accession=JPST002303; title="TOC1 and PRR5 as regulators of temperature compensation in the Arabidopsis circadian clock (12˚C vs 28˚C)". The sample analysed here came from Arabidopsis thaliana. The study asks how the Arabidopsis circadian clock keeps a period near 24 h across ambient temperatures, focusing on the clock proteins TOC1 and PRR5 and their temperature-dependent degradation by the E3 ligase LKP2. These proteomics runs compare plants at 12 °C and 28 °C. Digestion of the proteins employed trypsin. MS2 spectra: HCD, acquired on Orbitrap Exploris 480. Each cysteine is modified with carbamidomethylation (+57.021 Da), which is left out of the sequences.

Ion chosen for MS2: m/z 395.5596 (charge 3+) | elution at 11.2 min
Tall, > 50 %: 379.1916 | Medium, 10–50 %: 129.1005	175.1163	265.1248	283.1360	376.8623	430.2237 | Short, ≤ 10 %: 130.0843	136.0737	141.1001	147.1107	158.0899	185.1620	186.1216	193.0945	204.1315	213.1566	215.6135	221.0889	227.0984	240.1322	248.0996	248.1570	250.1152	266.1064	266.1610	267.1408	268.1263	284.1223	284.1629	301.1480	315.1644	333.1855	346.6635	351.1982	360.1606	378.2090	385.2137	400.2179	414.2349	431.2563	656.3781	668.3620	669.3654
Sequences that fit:
* KGAQVTAVPEGK, secure, 99%
Modified residues: none
Error: +0.7 ppm
Matched intensity: 21%
Bonds covered: 5 of 11
Measured neutral mass: 1183.657 Da
Order not fixed by the main ion series: K1-G2, A3-Q4, V5-V8, P9-E10
Fragment annotation: y1-H2O 129.10; y1-NH3 130.08; y1 147.11; b2 186.12; y2 204.13; y4^2 215.61; b3-NH3 240.13; b6-H2O^2 284.16; y3-H2O 315.16; b4 385.21; y4 430.22